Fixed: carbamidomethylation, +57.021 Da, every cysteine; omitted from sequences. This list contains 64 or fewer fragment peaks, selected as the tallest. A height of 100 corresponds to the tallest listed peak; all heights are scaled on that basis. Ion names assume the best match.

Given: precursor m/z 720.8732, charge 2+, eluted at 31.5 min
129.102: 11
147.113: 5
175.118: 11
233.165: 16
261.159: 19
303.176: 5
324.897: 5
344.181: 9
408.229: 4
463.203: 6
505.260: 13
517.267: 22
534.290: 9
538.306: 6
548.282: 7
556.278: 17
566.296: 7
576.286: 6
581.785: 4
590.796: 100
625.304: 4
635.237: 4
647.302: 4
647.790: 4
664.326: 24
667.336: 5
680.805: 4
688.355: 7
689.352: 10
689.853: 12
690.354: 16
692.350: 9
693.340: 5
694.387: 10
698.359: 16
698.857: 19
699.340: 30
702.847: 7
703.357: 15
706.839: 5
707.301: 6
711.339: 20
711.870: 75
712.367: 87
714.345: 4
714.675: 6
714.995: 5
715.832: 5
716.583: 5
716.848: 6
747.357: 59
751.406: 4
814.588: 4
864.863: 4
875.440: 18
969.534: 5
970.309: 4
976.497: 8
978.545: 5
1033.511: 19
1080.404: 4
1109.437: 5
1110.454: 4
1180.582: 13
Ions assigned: y1 +R = 175.12, y2 +Q = 303.18, y3 +C = 463.20, y4 +L = 576.29, y6 +GN = 747.36, y7 +K = 875.44, y8 +T = 976.50, y9 +G = 1033.51, y9^2 = 517.27, y10 +F = 1180.58, y10^2 = 590.80, y11^2 +F = 664.33, b2 +LF = 261.16, b3 +F = 408.23, b5 +GT = 566.30, b6 +K = 694.39, b7 +G = 751.41, b9 +NL = 978.55, y10-18^2 = 581.79, b5-18 = 548.28, b11-17^2 = 625.30, a2 = 233.17, precursor-18^2 = 711.87, precursor-17^2 = 712.37
Sequence: LFFGTKGNLCQR
Match probability: 0.99
Modified residues: only the fixed ones | Calculated monoisotopic mass: 1439.7344 Da | Precursor error: -1.7 ppm | Explained intensity: 61% | Precursor neutral mass: 1439.732 Da | Order not fixed by the main ion series: none

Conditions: Fragmentation | HCD. Material: synthetic peptides.